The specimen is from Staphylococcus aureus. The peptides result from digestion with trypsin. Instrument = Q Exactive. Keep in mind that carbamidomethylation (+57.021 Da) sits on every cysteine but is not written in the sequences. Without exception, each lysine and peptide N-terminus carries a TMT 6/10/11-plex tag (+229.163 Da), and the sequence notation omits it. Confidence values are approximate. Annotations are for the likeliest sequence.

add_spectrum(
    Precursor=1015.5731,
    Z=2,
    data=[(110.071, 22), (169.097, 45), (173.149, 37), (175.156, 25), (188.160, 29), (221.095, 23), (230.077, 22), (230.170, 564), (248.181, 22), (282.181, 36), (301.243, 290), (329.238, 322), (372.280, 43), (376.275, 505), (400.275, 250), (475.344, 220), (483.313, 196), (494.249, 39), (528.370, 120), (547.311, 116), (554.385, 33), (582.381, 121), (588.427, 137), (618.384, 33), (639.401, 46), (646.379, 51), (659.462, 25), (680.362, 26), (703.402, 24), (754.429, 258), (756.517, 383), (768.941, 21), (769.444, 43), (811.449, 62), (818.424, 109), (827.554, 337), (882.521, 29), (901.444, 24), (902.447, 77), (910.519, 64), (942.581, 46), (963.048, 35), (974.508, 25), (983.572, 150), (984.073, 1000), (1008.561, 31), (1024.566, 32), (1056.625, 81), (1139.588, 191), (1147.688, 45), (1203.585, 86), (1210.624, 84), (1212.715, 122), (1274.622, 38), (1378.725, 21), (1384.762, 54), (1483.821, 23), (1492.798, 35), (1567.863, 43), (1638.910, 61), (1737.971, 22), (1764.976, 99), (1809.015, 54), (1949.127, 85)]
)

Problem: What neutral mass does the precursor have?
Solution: The value is 2029.132 Da, the product of (m/z − 1.00728) and 2.

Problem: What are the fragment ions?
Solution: 376.275 y1 +K, 475.344 y2 +V, 588.427 y3 +L, 659.462 y4 +A, 756.517 y5 +P, 827.554 y6 +A, 942.581 y7 +D, 1056.625 y8 +N, 1212.715 y10 +GV, 1384.762 y12 +GD, 1483.821 y13 +V, 329.238 b1 +V, 400.275 b2 +A, 547.311 b3 +M[+15.9949], 646.379 b4 +V, 703.402 b5 +G, 818.424 b6 +D, 974.508 b8 +GV, 1203.585 b10 +ND, 1274.622 b11 +A, 483.313 b3-CH4SO, 582.381 b4-CH4SO, 639.401 b5-CH4SO, 754.429 b6-CH4SO, 811.449 b7-CH4SO, 910.519 b8-CH4SO, 1024.566 b9-CH4SO, 1139.588 b10-CH4SO, 1210.624 b11-CH4SO, 301.243 a1, 372.280 a2, 618.384 a4, 983.572 precursor-CH4SO 2+, 169.097 int. AP, 230.077 int. ND, 282.181 int. PAL, 230.170 cleaved tag

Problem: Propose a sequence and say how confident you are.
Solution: VAM[+15.9949]VGDGVNDAPALVK - 0.99

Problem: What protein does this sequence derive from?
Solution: Copper-exporting P-type ATPase (copA, Q99R80), residues 685 to 700.

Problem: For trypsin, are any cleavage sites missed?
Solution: Zero.

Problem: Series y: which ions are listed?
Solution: y1, y2, y3, y4, y5, y6, y7, y8, y10, y12 and y13.